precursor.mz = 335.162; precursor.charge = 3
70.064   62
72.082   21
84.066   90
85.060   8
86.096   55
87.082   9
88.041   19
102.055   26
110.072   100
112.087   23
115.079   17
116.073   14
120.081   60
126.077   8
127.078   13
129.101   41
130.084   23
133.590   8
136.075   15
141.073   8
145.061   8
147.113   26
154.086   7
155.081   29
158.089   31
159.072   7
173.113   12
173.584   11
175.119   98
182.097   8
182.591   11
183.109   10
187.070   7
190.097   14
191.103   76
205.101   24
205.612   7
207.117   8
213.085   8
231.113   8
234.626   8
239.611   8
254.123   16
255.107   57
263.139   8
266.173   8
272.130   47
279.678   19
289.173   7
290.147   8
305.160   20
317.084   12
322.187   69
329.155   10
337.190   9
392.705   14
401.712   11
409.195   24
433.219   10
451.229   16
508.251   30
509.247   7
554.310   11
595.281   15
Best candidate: DRHSGEFR
Chance of being right: 0.99
Formula: C41H62N16O14 | Theoretical neutral mass: 1002.4631 Da | Explained intensity: 43% | Bonds covered: 5 of 7 | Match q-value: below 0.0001 | Protein's organism: Mus musculus | Neutral mass: 1002.464 Da
Identified fragments: a1 88.04 | immonium E 102.06 | immonium H 110.07 | immonium R-NH3 112.09 | immonium F 120.08 | internal-SG 145.06 | y1 175.12 | internal-GE 187.07 | b3^2 205.10 | b4-H2O^2 239.61 | b2-H2O 254.12 | b2-NH3 255.11 | y2-NH3 305.16 | y2 322.19 | p-H2O^3 329.16 | b3 409.20 | y3-H2O 433.22 | y3 451.23 | y4 508.25 | y5 595.28

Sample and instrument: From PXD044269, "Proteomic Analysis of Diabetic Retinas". Biological source: Mus musculus. Sample details: strain: C57BL/6J; material: retina; extract: global proteome (no glycan enrichment). Digested with trypsin. Source instrument: LTQ Orbitrap Velos.